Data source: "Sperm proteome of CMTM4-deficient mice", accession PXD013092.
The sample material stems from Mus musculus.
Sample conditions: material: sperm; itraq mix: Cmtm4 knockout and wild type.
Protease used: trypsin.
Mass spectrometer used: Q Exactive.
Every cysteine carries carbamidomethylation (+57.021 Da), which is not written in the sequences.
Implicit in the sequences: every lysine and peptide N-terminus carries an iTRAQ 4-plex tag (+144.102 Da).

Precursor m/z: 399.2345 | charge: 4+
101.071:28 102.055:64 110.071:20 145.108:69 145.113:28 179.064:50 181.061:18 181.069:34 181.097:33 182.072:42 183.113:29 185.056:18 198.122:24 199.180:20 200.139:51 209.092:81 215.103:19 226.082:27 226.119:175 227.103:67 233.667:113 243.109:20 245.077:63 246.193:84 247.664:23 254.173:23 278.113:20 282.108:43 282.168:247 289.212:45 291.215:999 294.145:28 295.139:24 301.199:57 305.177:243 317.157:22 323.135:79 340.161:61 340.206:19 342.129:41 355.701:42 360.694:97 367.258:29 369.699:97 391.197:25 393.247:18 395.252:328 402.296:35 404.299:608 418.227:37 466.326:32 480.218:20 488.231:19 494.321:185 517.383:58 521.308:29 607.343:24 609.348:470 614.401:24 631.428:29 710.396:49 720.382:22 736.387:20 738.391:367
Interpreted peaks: y1 +K at 291.215, y2 +I at 404.299, y3 +L at 517.383, y4 +N at 631.428, b1 +H at 282.168, b2 +L at 395.252, b3 +V at 494.321, b3++ at 247.664, b4 +D at 609.348, b4++ at 305.177, b5 +E at 738.391, b5++ at 369.699, b6++ +P at 418.227, y4-NH3 at 614.401, b5-H2O at 720.382, b5-H2O++ at 360.694, a1 at 254.173, a2 at 367.258, a3 at 466.326, a5 at 710.396, PQ-CO internal at 198.122, EP-H2O internal at 209.092, VD internal at 215.103, PQ internal at 226.119, EP internal at 227.103, QN internal at 243.109, DE internal at 245.077, PQN internal at 340.161, DEP internal at 342.129, immonium Q at 101.071, immonium E at 102.055, immonium H at 110.071, tag ion at 145.108
Likeliest peptide: HLVDEPQNLIK - 99%
Modified residues: only the fixed ones; Precursor error: -2.6 ppm; Protein match: Albumin (ALB, P02769); Position in protein: 402-412; Taxon: Bos taurus; Stretches of unproven order: none